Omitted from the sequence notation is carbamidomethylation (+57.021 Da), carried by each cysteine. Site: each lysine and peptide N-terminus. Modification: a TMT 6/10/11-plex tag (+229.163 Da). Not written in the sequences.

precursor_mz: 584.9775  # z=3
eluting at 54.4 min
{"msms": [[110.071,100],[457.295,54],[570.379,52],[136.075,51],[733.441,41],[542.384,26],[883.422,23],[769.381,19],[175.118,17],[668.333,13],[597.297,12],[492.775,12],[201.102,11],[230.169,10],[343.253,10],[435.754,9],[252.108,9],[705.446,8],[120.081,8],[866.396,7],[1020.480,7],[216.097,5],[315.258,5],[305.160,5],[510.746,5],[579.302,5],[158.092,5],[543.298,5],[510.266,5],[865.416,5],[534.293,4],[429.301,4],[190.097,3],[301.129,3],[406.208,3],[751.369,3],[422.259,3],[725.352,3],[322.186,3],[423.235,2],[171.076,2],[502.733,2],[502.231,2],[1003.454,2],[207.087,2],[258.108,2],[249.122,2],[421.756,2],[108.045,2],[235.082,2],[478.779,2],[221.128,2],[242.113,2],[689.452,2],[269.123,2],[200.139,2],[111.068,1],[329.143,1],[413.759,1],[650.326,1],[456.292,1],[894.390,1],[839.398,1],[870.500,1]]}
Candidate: INIYHNTASSTFR (confidence 99%)
Intensity explained: 92%; Cleavages seen: 12 of 12; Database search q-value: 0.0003; Protein match: Ena/VASP-like protein (Evl, P70429); Position in protein: 36-48; Measured neutral mass: 1751.911 Da
Ions assigned: 110.07 -> Imm-H, 120.08 -> Imm-F, 136.08 -> Imm-Y, 158.09 -> y1-NH3, 175.12 -> y1, 216.10 -> int. NT, 221.13 -> int. TF-CO, 230.17 -> intact tag, 249.12 -> int. TF, 252.11 -> int. HN, 301.13 -> int. YH, 305.16 -> y2-NH3, 315.26 -> a1, 322.19 -> y2, 343.25 -> b1, 406.21 -> y3-NH3, 423.24 -> y3, 429.30 -> a2, 435.75 -> b5²⁺, 457.30 -> b2, 492.78 -> b6²⁺, 502.23 -> y9-NH3²⁺, 502.73 -> y9-NH3²⁺ 13C, 510.27 -> y4, 510.75 -> y9²⁺, 534.29 -> b7-H2O²⁺, 542.38 -> a3, 543.30 -> b7²⁺, 570.38 -> b3, 579.30 -> parent-NH3³⁺, 597.30 -> y5, 650.33 -> y6-H2O, 668.33 -> y6, 705.45 -> a4, 733.44 -> b4, 751.37 -> y7-H2O, 769.38 -> y7, 865.42 -> y8-H2O, 866.40 -> y8-NH3, 870.50 -> b5, 883.42 -> y8, 1003.45 -> y9-NH3, 1020.48 -> y9

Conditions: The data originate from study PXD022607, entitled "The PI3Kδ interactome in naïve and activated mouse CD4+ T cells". Sample species: Mus musculus. The protein sample was treated with trypsin for digestion. Spectra were acquired by HCD fragmentation; the instrument was Q Exactive Plus.